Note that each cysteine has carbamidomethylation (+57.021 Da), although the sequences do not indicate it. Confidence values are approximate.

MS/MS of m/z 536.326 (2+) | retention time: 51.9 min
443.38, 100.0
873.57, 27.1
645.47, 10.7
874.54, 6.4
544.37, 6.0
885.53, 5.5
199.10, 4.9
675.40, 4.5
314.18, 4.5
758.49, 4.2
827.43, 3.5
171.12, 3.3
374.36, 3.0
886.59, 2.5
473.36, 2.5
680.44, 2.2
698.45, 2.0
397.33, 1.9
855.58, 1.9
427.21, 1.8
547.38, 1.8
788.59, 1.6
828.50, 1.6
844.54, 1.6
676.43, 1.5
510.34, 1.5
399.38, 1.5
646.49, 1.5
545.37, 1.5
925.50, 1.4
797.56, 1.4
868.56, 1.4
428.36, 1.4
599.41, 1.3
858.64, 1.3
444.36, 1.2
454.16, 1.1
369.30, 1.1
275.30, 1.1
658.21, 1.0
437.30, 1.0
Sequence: VVDLTAVVAGK
P(correct): 99%
Other possibilities: none in contention
PTMs: none
Chemical formula: C48H86N12O15
Cleavages seen: 6 of 10
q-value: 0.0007
Residues the ladder does not order: V8-K11
Peaks accounted for:
| m/z | ion |
|---|---|
| 374.36 | y4 |
| 473.36 | y5 |
| 544.37 | y6 |
| 645.47 | y7 |
| 758.49 | y8 |
| 873.57 | y9 |
| 199.10 | b2 |
| 314.18 | b3 |
| 680.44 | b7-H2O |
| 171.12 | a2 |
| 545.37 | y6 13C |
| 646.49 | y7 13C |
| 874.54 | y9 13C |

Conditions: Sample organism: Euglena gracilis. Proteomic study of the flagella and pellicle of the photosynthetic protist Euglena gracilis. Isolated flagellar and pellicle fractions were each compared with whole cell lysate, three replicates each, to find proteins enriched in each fraction. Flagella released by ethanol treatment and collected by differential centrifugation; pellicle isolated by sonication and sucrose gradient; whole cell lysate by sonication. Short in-gel SDS-PAGE with tryptic digest; nano LC-MS/MS on Orbitrap Velos Pro. Conditions of this sample: strain: Z1; medium: Hutner's medium; material: flagellar fraction. Digestion of the proteins employed trypsin. Spectra from LTQ Orbitrap Velos, fragmentation method CID. The fragment scans are low resolution (about ±0.5 m/z).